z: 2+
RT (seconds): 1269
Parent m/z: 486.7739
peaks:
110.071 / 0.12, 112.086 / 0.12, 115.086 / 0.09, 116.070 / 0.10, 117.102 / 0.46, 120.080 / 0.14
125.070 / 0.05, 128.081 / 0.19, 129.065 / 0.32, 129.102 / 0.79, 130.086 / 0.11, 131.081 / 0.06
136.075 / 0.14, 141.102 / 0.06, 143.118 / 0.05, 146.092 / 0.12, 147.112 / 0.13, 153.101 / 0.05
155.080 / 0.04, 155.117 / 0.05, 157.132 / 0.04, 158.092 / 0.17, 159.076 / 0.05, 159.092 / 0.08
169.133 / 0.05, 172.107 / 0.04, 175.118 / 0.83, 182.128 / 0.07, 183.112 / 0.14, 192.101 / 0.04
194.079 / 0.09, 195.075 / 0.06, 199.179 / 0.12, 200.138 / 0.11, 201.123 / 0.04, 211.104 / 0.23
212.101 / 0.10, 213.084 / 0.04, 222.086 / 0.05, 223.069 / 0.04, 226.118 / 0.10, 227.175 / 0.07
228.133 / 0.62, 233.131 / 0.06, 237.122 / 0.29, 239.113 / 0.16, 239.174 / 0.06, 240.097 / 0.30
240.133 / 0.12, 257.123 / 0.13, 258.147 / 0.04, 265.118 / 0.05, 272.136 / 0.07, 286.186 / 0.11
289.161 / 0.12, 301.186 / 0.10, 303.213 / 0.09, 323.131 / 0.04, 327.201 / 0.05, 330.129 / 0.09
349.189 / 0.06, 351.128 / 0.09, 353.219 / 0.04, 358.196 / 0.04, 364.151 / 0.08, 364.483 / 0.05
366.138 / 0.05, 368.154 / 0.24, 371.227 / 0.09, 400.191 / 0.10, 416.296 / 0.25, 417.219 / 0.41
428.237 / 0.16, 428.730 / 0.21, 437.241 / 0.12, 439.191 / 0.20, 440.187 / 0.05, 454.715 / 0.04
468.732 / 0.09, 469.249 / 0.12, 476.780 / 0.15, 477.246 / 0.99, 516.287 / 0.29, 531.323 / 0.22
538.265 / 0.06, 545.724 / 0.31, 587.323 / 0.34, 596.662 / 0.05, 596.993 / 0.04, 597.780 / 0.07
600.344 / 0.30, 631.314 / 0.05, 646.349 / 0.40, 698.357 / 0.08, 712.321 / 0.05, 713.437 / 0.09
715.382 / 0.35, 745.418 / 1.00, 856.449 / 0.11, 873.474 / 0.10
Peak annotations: {"112.09": "immonium R-17", "158.09": "y1-17", "175.12": "y1", "200.14": "a2", "211.10": "b2-17", "228.13": "b2", "286.19": "y2-17", "303.21": "y2", "327.20": "b3", "330.13": "int VDD", "416.30": "y3", "428.24": "y7-18(2+)", "428.73": "y7-17(2+)", "437.24": "y7(2+)", "531.32": "y4", "646.35": "y5", "745.42": "y6", "856.45": "y7-17", "873.47": "y7"}
Matches:
  VQVDDIKR (99%)
Modifications: none
Calculated monoisotopic mass: 971.5400 Da
Error: -6.9 ppm
Intensity explained: 32%
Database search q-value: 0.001
Measured neutral mass: 971.533 Da
Termini: one end was not made by the enzyme

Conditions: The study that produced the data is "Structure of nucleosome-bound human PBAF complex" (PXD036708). The sample material stems from Homo sapiens. Sample details: strain: Expi293F; material: purified recombinant PBAF complex bound to acetylated nucleosome; treatment: DSS cross-linking with ADP-BeF3. Digested with trypsin. Acquisition details: instrument Q Exactive, fragmentation HCD.